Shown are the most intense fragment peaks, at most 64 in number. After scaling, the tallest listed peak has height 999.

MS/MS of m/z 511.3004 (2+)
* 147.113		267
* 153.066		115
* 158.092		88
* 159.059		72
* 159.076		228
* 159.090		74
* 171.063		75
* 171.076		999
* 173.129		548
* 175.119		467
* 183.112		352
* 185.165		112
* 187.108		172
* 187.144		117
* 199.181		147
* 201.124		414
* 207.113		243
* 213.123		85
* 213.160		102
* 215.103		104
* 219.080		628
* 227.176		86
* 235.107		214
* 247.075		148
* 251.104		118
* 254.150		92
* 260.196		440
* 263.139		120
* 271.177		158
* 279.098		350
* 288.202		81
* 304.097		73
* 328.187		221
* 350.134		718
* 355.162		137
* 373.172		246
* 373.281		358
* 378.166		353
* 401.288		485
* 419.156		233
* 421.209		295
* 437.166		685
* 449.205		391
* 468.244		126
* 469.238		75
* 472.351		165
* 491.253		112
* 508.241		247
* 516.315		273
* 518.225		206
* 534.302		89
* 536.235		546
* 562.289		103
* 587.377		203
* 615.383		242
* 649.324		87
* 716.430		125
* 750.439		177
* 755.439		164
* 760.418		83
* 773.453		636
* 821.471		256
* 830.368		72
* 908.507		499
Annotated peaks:
147.113 → y1
173.129 → a2
183.112 → b2-H2O
201.124 → b2
254.150 → b3-H2O
260.196 → y2
328.187 → internal DVI
350.134 → internal AYD
373.281 → y3
378.166 → internal YDV
437.166 → internal SAYD
449.205 → internal AYDV
472.351 → y4
491.253 → internal YDVI
587.377 → y5
649.324 → b6
750.439 → y6
821.471 → y7
908.507 → y8
Match: ISAYDVILK (confidence 0.99)
Chemical formula: C48H80N10O14
Precursor mass error: +0.7 ppm
Share of listed intensity explained: 40%
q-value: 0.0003
Protein: Phosphoribosylaminoimidazole-succinocarboxamide synthase (MMYC01_200853, A0A175WG07)
Taxon: Madurella mycetomatis
Stretches of unproven order: none
Further peaks fit a co-eluting peptide: DMGTVDILR, charge 2, m/z 510.26; its peaks: y1 175.119, b2 247.075, y2 288.202, b3 304.097, y3 401.288, y4 516.315, y5 615.383, y6 716.430, y7 773.453

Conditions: The sample analysed here came from Madurella mycetomatis. Conditions of this sample: strain: MM55; material: mycelia; treatment: iron limitation; time: 7 days; medium: iron-deplete yeast nitrogen base with glucose and glutamine, pH 6.5; extract: SDS lysate, FASP tryptic digest. Protease: trypsin. The spectra come from Q Exactive, and fragmentation was by HCD.